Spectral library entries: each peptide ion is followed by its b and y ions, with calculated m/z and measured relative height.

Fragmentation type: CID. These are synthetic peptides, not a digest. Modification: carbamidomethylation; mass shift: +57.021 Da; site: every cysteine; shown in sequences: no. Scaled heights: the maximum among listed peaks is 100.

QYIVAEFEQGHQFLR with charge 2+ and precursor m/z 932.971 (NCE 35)
288.203: 7.16 <y2>
292.129: 7.35 <b2>
405.213: 31.25 <b3>
435.271: 34.69 <y3>
443.238: 2.99 <y7^2>
504.282: 8.89 <b4>
563.330: 55.18 <y4>
575.319: 7.23 <b5>
581.294: 13.64 <y9^2>
645.815: 15.93 <y10^2>
681.333: 39.82 <y11^2>
700.389: 42.68 <y5>
704.361: 14.71 <b6>
715.839: 3.78 <b12^2>
730.868: 22.03 <y12^2>
757.410: 90.23 <y6>
787.410: 43.33 <y13^2>
789.373: 7.73 <b13^2>
845.915: 2.51 <b14^2>
851.430: 14.73 <b7>
868.941: 36.84 <y14^2>
885.469: 79.59 <y7>
980.472: 17.35 <b8>
1014.512: 78.27 <y8>
1108.531: 12.67 <b9>
1161.580: 100.00 <y9>
1165.552: 10.41 <b10>
1290.623: 81.01 <y10>
1302.611: 19.37 <b11>
1361.660: 92.09 <y11>
1430.670: 14.22 <b12>
1460.728: 45.80 <y12>
1573.812: 9.05 <y13>
1577.738: 9.29 <b13>
1690.822: 18.60 <b14>
1736.875: 0.68 <y14>

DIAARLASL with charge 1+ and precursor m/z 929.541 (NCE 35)
290.171: 0.19 <y3>
300.155: 1.80 <b3>
371.193: 2.56 <b4>
403.255: 0.22 <y4>
527.294: 10.46 <b5>
559.356: 0.71 <y5>
630.393: 0.86 <y6>
640.378: 3.88 <b6>
701.430: 14.00 <y7>
711.415: 3.94 <b7>
798.447: 17.50 <b8>
814.515: 100.00 <y8>

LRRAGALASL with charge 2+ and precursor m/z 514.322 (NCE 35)
219.134: 5.25 <y2>
270.192: 1.23 <b2>
277.680: 0.40 <b5^2>
290.171: 0.66 <y3>
313.198: 1.80 <b6^2>
369.740: 3.65 <b7^2>
403.255: 0.63 <y4>
405.259: 6.21 <b8^2>
426.294: 5.04 <b3>
448.775: 14.99 <b9^2>
457.780: 100.00 <y9^2>
474.292: 0.14 <y5>
497.331: 3.28 <b4>
554.352: 0.40 <b5>
602.351: 0.33 <y7>
625.389: 0.83 <b6>
738.473: 0.34 <b7>
758.452: 2.50 <y8>
809.510: 0.33 <b8>
896.542: 0.57 <b9>
914.553: 0.36 <y9>